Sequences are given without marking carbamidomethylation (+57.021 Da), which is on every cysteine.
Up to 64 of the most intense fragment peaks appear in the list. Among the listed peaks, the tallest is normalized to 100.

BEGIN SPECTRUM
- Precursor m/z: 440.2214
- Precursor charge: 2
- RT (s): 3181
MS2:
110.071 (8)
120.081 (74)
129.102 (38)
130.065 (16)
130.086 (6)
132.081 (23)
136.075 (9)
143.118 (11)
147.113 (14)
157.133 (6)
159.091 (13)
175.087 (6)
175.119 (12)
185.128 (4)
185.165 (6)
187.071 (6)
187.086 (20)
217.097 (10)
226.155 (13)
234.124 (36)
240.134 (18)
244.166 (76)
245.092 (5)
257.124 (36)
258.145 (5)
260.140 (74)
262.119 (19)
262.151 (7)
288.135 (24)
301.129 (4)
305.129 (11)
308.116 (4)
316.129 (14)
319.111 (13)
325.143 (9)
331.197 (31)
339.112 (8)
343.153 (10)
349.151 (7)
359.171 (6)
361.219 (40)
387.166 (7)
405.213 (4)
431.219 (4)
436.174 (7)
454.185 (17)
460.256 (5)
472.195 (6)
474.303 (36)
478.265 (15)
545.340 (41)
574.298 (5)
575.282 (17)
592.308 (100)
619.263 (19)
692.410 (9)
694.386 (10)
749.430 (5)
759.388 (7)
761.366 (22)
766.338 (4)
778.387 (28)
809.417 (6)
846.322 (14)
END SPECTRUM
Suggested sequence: TWNFSPK [0.99]
PTMs: none
Elemental formula: C42H58N10O11
Calculated mass: 878.4287 Da
Cleavages seen: 6 of 6
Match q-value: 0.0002
Precursor neutral mass: 878.428 Da
Cleavage: one end was not made by the enzyme
Stretches of unproven order: none
Fragment assignments: 147.113 -> y_1; 244.166 -> y_2; 331.197 -> y_3; 478.265 -> y_4; 592.308 -> y_5; 778.387 -> y_6; 288.135 -> b_2; 129.102 -> y_1-H2O; 130.086 -> y_1-NH3; 226.155 -> y_2-H2O; 460.256 -> y_4-H2O; 574.298 -> y_5-H2O; 575.282 -> y_5-NH3; 761.366 -> y_6-NH3; 260.140 -> a_2; 431.219 -> parent-H2O 2+; 234.124 -> int NF-CO; 262.119 -> int NF; 301.129 -> int WN; 349.151 -> int NFS; 120.081 -> F immonium; 159.091 -> W immonium

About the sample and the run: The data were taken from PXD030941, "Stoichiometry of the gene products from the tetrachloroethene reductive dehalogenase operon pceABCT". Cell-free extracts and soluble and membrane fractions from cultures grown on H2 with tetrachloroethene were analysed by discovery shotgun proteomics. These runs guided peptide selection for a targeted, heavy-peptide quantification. Digestion protease: trypsin. Acquisition was done on Orbitrap Exploris 480.